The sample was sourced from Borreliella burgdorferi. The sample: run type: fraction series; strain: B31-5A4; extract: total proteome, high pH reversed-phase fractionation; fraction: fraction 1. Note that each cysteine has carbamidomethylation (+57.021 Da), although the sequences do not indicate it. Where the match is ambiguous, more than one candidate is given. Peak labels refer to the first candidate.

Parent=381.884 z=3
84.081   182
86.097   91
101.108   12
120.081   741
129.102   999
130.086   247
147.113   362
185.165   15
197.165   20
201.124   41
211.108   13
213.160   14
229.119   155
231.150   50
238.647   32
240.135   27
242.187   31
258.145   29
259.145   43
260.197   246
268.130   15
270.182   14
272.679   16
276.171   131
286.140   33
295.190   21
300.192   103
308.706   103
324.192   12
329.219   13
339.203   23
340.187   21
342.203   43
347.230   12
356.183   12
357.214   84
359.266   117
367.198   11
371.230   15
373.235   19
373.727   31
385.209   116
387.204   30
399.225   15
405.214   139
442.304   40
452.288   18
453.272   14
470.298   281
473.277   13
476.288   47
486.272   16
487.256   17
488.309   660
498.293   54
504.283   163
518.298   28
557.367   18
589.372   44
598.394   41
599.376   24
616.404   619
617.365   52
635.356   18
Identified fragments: 147.11 [y1] | 260.20 [y2] | 616.40 [y5] | 308.71 [y5(2+)] | 229.12 [b2] | 129.10 [y1-H2O] | 130.09 [y1-NH3] | 242.19 [y2-H2O] | 357.21 [y3-H2O] | 598.39 [y5-H2O] | 599.38 [y5-NH3] | 300.19 [y5-NH3(2+)] | 211.11 [b2-H2O] | 201.12 [a2] | 470.30 [internal LKDI] | 84.08 [K-NH3 immonium] | 86.10 [L/I immonium] | 101.11 [K immonium]
Peptide: LN[Deamidated]MPALKDIK [very likely]
Modified residues: deamidation on N2; Molecular formula: C51H90N12O15S; Theoretical neutral mass: 1142.6369 Da; Cleavages seen: 4 of 9; Neutral mass: 1142.630 Da